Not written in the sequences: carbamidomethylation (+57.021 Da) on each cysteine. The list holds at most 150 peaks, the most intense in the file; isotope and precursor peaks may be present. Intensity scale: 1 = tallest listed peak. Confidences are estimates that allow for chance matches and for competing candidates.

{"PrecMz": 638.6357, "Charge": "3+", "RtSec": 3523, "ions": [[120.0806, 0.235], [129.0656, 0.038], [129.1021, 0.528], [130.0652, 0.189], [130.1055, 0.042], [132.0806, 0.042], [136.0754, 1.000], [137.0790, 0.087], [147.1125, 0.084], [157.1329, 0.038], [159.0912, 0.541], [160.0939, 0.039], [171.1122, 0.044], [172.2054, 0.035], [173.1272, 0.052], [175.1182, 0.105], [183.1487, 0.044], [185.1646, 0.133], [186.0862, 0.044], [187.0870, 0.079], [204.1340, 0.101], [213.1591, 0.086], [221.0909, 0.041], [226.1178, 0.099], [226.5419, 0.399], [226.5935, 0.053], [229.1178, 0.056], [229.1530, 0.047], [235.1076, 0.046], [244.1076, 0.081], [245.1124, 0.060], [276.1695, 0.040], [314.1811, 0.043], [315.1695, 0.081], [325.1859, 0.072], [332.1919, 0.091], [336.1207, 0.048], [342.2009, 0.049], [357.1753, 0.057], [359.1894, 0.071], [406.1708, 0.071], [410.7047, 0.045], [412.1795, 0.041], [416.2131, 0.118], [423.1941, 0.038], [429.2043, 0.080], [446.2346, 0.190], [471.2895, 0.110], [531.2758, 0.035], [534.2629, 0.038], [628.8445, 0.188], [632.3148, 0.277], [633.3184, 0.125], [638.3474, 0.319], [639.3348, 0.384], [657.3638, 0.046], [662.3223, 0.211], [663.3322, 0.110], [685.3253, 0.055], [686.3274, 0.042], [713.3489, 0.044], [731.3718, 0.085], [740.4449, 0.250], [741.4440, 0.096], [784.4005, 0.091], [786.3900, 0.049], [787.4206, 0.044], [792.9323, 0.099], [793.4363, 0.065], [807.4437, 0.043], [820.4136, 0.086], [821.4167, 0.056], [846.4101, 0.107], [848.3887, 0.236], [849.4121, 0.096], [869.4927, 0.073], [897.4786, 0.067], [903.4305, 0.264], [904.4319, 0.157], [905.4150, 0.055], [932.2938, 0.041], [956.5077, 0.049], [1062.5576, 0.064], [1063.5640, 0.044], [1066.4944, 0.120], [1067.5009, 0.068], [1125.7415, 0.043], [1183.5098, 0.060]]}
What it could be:
#1 KQYNAGWYGDVWNQGK	confident, 99%
PTMs: none
Theoretical neutral mass: 1912.8856 Da
Bond coverage: 11 of 15
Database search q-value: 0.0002
From protein: Carbohydrate ABC transporter substrate-binding protein, CUT1 family (Ferpe_0815, H9UBN8)
Location: 235-250
Precursor neutral mass: 1912.885 Da
Ions assigned:
120.0806  b2-H2O++
129.0656  int(AG)
129.1021  y1-H2O
130.1055  y1-H2O isotope
136.0754  immonium Y
137.0790  immonium Y isotope
147.1125  y1
159.0912  immonium W
160.0939  immonium W isotope
186.0862  int(NA)
204.1340  y2
221.0909  int(YG)
244.1076  int(GW)
314.1811  y3-H2O
315.1695  y3-NH3
332.1919  y3
336.1207  int(YGD)
406.1708  int(QYN)
429.2043  y4-NH3
446.2346  y4
534.2629  b4
632.3148  y5
633.3184  y5 isotope
662.3223  b6
731.3718  y6
846.4101  y7
903.4305  y8
904.4319  y8 isotope
1066.4944  y9
1067.5009  y9 isotope
1183.5098  b10

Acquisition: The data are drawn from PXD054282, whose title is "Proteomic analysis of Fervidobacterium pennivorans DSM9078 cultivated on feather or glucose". In terms of species, the sample is from Fervidobacterium pennivorans DSM 9078. Sample details: strain: DSM 9078; genome: CP003260. The digest was prepared with trypsin. Measured on Orbitrap Exploris 480.